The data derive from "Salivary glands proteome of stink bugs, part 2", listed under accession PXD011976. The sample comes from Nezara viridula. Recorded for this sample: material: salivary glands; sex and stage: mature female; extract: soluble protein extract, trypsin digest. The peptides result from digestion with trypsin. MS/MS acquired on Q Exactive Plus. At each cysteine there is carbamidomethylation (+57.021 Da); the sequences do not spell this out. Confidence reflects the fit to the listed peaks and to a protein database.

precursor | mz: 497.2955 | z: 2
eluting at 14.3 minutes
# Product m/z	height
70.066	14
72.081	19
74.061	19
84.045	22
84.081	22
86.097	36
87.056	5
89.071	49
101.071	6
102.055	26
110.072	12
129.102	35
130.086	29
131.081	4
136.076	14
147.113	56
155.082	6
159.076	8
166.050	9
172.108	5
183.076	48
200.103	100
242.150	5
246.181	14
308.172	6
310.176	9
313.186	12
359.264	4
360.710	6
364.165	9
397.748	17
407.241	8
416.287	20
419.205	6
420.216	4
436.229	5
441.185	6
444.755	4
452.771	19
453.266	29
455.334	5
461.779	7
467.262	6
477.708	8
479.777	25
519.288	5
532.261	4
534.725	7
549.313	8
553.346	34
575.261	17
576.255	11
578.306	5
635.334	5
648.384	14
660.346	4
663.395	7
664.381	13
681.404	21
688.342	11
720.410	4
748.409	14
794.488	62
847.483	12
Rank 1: AQLQHGLVK 0.99
Mods: none; Theoretical neutral mass: 992.5767 Da; Intensity explained: 66%; Source protein: Clathrin heavy chain (NEZAVI_LOCUS4860, A0A9P0EG13); Residues: 1123-1131; Precursor neutral mass: 992.576 Da; Stretches of unproven order: none
Ions assigned: imm. V at 72.08 | imm. Q-NH3 at 84.05 | imm. K-NH3 at 84.08 | imm. L/I at 86.10 | imm. Q at 101.07 | imm. H at 110.07 | y1-H2O at 129.10 | y1-NH3 at 130.09 | y1 at 147.11 | a2 at 172.11 | b2-NH3 at 183.08 | b2 at 200.10 | internal QL at 242.15 | y2 at 246.18 | internal HGL at 308.17 | b3 at 313.19 | y3 at 359.26 | y7^2+ at 397.75 | internal HGLV at 407.24 | y4 at 416.29 | internal LQHG at 436.23 | y8-NH3^2+ at 453.27 | y8^2+ at 461.78 | y5 at 553.35 | b5 at 578.31 | y6-NH3 at 664.38 | y6 at 681.40 | a7 at 720.41 | b7 at 748.41 | y7 at 794.49 | b8 at 847.48